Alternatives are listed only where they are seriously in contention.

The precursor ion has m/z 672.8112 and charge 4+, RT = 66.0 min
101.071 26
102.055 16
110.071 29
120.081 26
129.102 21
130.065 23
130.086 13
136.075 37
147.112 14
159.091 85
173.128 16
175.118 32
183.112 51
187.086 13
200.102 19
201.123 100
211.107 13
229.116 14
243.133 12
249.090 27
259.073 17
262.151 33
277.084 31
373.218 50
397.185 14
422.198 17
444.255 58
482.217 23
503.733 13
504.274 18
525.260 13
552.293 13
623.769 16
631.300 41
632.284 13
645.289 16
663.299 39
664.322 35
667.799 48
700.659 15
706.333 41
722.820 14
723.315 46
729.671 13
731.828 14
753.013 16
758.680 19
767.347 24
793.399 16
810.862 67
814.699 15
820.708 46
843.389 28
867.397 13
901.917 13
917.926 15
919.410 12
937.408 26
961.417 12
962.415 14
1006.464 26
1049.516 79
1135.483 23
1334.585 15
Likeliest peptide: EVWSSHQTLSAQAQEYHSDLESR - high
Modified residues: none | Molecular formula: C114H170N34O42 | Backbone bonds with an ion: 17 of 22 | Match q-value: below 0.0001 | Protein: HIG1 domain-containing protein (Mp_1g12260, A0AAF6APB3) | Residues: 27-49 | Taxon: Marchantia polymorpha | Neutral mass: 2687.216 Da | Order taken from the database: E1-V2, H6-Q7, Q14-E15, S18-D19, L20-E21
Ions assigned: a2 at 201.123, immonium W at 159.091, y14^2 at 810.862, y11^2 at 667.799, y21^3 at 820.708, y12-17^2 at 723.315, y6 at 706.333, immonium Y at 136.075, y2 at 262.151, y1 at 175.118, immonium H at 110.071, y7 at 843.389, immonium Q at 101.071, b8-18 at 937.408, y13^2 at 767.347, y20^3 at 758.680, internal AQ at 200.102, y4 at 504.274, y7^2 at 422.198, y10-17^2 at 623.769, a1 at 102.055, y18^3 at 700.659, y11 at 1334.585, y16^2 at 917.926, b2 at 229.116, y12-18^2 at 722.820, y12^2 at 731.828, b3-18 at 397.185, b2-18 at 211.107, y10^2 at 632.284, y8^2 at 503.733, y15^2 at 867.397, y19^3 at 729.671, internal LE at 243.133

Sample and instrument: Taxonomy: Marchantia polymorpha. Recorded for this sample: run type: fraction series; material: thallus with rhizoids; pooled conditions: Tak-1, Tak-2, Mpfer-1, Mpmri-1; extract: strong cation exchange fractionation; fraction: SCX fraction 8. Digestion of the proteins employed trypsin. MS instrument: Q Exactive Plus | fragmentation: HCD.